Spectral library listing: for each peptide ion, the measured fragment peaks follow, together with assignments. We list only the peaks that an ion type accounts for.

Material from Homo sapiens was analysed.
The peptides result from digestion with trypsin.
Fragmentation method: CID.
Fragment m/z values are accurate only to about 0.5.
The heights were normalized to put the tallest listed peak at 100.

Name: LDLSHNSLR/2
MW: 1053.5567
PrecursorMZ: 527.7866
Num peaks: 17
229.15 9 b2
313.75 20 y5²⁺
357.21 23 y3-H2O or y6²⁺
375.22 11 y3
413.82 100 y7²⁺
429.24 9 b4
471.26 46 y4-H2O or y8²⁺
489.28 31 y4
490.20 14 y4 iso1
518.66 71 prec-H2O²⁺
566.30 13 b5
626.32 39 y5
627.42 10 y5 iso1
713.38 48 y6
714.30 11 y6 iso1
826.49 17 y7
880.44 10 b8
Posterior probability: 0.99